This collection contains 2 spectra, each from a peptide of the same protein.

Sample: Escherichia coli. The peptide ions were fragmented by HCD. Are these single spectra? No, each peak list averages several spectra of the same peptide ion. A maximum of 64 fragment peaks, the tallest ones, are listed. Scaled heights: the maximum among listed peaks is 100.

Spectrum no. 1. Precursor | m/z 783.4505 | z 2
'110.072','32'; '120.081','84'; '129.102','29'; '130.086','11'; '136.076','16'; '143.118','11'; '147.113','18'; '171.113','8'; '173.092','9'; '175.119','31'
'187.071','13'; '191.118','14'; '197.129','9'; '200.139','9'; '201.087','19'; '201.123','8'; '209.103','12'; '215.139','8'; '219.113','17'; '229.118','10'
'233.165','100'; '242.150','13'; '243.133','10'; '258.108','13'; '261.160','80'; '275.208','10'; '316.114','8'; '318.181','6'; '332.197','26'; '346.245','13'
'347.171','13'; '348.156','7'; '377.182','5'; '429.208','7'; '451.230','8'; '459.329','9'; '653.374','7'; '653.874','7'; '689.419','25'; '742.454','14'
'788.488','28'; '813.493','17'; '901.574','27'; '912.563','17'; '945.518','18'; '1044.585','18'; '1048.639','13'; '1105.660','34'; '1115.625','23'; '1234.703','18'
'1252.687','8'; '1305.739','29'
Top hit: LFAEGFLVTEIAKK
Est. probability: 99%
Fragment matches: 120.081 is immonium F | 129.102 is y1-18 | 130.086 is y1-17 | 147.113 is y1 | 173.092 is int AE-28 | 187.071 is int EG | 191.118 is int FA-28 | 200.139 is int AK | 201.087 is int AE | 201.123 is int VT | 215.139 is int EI-28 | 219.113 is int FA | 233.165 is a2 | 243.133 is int EI | 258.108 is int AEG | 261.160 is b2 | 275.208 is y2 | 318.181 is int GFL | 332.197 is b3 | 346.245 is y3 | 348.156 is int FAE | 459.329 is y4 | 653.374 is y12(2+) | 653.874 is y12(2+) iso1 | 689.419 is y6 | 788.488 is y7 | 901.574 is y8 | 1048.639 is y9 | 1105.660 is y10 | 1234.703 is y11 | 1305.739 is y12

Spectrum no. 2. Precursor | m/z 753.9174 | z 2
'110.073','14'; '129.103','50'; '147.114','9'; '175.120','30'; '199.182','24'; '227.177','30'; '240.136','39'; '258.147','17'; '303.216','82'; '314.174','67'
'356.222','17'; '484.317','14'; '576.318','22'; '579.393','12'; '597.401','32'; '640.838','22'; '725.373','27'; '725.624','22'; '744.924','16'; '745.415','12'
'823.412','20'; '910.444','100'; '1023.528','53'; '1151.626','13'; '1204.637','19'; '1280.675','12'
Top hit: LLEKISAGGYGDKR
Est. probability: 99%
Fragment matches: 175.120 is y1 | 199.182 is a2 | 227.177 is b2 | 240.136 is int EK-18 | 258.147 is int EK | 303.216 is y2 | 356.222 is b3 | 484.317 is b4 | 576.318 is y11(2+) | 579.393 is b5-18 | 597.401 is b5 | 640.838 is y12(2+) | 744.924 is precursor-18(2+) | 745.415 is precursor-17(2+) | 823.412 is y8 | 910.444 is y9 | 1023.528 is y10 | 1151.626 is y11 | 1204.637 is b12 | 1280.675 is y12

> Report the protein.
Transcriptional regulatory protein RcsB (rcsB, P0DMC7).

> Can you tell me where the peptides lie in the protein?
LLEKISAGGYGDKR (137-150), LFAEGFLVTEIAKK (161-174).

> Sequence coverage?
In residues: 28 of 216, or 13%.